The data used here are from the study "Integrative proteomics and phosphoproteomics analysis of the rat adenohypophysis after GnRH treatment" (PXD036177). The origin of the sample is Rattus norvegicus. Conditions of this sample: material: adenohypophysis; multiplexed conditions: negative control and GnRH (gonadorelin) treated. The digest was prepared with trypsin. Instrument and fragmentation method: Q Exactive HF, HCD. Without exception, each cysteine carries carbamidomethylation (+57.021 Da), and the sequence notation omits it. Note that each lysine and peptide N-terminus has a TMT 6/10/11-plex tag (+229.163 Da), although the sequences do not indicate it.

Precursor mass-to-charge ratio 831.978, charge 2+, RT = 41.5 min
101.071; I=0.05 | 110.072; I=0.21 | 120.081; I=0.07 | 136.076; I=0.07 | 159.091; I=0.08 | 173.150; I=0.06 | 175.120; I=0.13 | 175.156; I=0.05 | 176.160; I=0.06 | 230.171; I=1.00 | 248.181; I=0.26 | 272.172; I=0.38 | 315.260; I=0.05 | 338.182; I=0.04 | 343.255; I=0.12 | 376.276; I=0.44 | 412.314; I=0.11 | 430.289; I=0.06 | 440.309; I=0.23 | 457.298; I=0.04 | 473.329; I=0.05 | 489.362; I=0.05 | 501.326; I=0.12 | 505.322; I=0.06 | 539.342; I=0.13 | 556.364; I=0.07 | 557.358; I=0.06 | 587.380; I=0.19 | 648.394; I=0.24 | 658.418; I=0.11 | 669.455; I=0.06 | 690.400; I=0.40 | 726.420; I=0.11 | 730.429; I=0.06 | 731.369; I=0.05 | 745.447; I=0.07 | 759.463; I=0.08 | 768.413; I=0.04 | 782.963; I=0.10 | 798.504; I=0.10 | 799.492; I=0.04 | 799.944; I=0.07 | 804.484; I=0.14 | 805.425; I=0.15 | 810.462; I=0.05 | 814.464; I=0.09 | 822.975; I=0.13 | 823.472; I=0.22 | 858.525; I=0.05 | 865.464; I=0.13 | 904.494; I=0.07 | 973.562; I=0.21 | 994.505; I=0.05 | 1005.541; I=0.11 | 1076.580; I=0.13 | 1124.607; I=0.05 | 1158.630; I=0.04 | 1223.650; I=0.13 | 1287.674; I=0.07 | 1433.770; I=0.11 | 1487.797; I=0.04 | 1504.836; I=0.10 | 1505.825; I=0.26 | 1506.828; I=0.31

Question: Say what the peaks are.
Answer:
  376.276 y1 +K
  539.342 y2 +Y
  768.413 y4 +ND
  865.464 y5 +P
  994.505 y6 +E
  343.255 b1 +L
  457.298 b2 +N
  556.364 b3 +V
  669.455 b4 +I
  798.504 b5 +E
  1124.607 b8 +PND
  1287.674 b9 +Y
  315.260 a1
  822.975 prec-H2O++
  823.472 prec-NH3++
  136.076 Y immonium
  230.171 cleaved tag

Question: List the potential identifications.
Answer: LNVIEPNDYK
How sure: fairly confident
Close rivals: -
Probably co-isolated: PIFATVDGQEK, charge 2, m/z 831.98; its peaks: b2 440.309, y2 505.322, b3 587.380, b4 658.418, y4 690.400, b5 759.463, y5 805.425, y6 904.494, b7 973.562, y7 1005.541, y8 1076.580, y9 1223.650